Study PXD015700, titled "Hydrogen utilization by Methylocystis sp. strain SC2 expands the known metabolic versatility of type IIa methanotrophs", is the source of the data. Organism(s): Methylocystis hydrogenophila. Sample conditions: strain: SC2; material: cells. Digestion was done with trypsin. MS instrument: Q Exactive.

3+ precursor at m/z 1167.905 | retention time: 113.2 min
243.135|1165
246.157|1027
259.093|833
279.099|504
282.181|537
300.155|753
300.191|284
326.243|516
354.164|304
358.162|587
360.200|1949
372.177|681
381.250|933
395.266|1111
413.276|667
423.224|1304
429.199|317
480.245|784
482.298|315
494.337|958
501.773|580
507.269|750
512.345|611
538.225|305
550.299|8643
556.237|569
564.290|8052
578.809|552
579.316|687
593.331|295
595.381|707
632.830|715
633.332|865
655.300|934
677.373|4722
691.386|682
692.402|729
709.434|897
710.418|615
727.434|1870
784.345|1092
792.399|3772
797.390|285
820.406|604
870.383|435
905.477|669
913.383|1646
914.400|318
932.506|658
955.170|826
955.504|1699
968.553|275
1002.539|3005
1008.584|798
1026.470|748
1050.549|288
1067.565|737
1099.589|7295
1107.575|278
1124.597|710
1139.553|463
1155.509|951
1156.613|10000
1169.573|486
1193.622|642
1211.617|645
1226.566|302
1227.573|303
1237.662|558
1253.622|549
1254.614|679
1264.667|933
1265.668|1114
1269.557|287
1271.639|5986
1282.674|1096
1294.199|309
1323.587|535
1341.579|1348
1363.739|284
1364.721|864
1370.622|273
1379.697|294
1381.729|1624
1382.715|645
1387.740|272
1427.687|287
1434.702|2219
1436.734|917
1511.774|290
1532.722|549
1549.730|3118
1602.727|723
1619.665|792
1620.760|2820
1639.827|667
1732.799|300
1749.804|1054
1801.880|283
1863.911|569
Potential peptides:
* LVLSVTNPDQGSAVEELEADYDGPPLDIGFNAR - 99%
Formula: C153H237N39O55
Theoretical neutral mass: 3500.6947 Da
Intensity explained: 74%
Bonds covered: 25 of 32
Observed mass: 3500.693 Da
Residues whose order the peaks leave open: L1-L3, T6-N7, P8-Q10, A32-R33
Peak annotations: 243.135 (EL internal), 246.157 (y2+), 259.093 (EE internal), 279.099 (DY internal), 282.181 (VLS-H2O internal), 300.155 (AVE internal), 300.191 (VLS internal), 326.243 (b3+), 354.164 (EEL-H2O internal), 358.162 (VEE internal), 360.200 (y3+), 372.177 (EEL internal), 395.266 (b4-H2O+), 413.276 (b4+), 423.224 (PPLD internal), 429.199 (AVEE internal), 494.337 (b5-H2O+), 501.773 (y9++), 507.269 (y4+), 512.345 (b5+), 550.299 (y10++), 556.237 (PDQGSA internal), 564.290 (y5+), 578.809 (y11++), 579.316 (y11++ M+1), 593.331 (PPLDIG internal), 595.381 (b6-H2O+), 677.373 (y6+), 727.434 (b7+), 792.399 (y7+), 905.477 (y8+), 1002.539 (y9+), 1050.549 (b10-NH3+), 1067.565 (b10+), 1099.589 (y10+), 1107.575 (b11-NH3+), 1124.597 (b11+), 1156.613 (y11+), 1193.622 (b12-H2O+), 1211.617 (b12+), 1253.622 (y12-H2O+), 1254.614 (y12-NH3+), 1271.639 (y12+), 1282.674 (b13+), 1381.729 (b14+), 1434.702 (y13+), 1549.730 (y14+), 1620.760 (y15+), 1639.827 (b16+), 1749.804 (y16+)